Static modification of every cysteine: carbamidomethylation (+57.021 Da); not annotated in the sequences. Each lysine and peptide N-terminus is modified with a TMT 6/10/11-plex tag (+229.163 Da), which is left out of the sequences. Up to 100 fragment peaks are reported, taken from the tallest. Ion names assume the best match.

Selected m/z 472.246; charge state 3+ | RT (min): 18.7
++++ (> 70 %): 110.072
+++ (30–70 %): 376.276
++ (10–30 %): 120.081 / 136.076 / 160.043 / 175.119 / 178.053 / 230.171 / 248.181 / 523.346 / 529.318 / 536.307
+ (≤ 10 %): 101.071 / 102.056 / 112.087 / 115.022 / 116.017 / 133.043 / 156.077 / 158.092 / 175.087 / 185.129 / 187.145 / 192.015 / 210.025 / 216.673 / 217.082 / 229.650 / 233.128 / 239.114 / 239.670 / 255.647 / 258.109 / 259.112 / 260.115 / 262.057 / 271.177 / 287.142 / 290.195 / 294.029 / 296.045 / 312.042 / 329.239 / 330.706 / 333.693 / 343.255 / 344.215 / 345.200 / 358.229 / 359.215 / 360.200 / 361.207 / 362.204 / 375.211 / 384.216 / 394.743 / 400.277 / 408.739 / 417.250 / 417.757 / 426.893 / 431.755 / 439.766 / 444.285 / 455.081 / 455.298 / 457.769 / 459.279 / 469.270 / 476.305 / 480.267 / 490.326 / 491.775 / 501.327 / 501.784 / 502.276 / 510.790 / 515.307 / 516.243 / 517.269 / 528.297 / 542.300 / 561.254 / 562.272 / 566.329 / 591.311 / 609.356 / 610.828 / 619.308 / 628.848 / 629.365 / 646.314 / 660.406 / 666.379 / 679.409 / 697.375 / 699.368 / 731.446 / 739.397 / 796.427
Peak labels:
- imm. Q, 101.071
- imm. C(cam), 133.043
- imm. Y, 136.076
- tag ion, 230.171
- b1, 358.229
- y1, 376.276
- b2, 459.279
- y2, 536.307
- a3, 591.311
- b3, 619.308
- y3, 699.368
- y4, 796.427
Peptide: QTCPYCK
Confidence: very likely
Mods: only the fixed ones | Calculated mass: 1413.7150 Da | Intensity explained: 19% | Backbone bonds with an ion: 6 of 6 | Precursor neutral mass: 1413.716 Da | Residues the ladder does not order: none
Probable second peptide in the scan: VAEHTLGTVHTHNAHFK (5+, m/z 472.26): b2 400.277, y2 523.346, b3 529.318, y3 660.406, b4 666.379, y4 731.446

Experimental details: Taxon: Rattus norvegicus. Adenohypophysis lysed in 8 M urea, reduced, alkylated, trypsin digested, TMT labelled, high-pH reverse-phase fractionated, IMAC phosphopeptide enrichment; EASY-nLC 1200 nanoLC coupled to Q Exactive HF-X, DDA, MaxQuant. Conditions of this sample: material: adenohypophysis; multiplexed conditions: negative control and GnRH (gonadorelin) treated. Proteolysis was carried out with trypsin. Fragmentation method: HCD.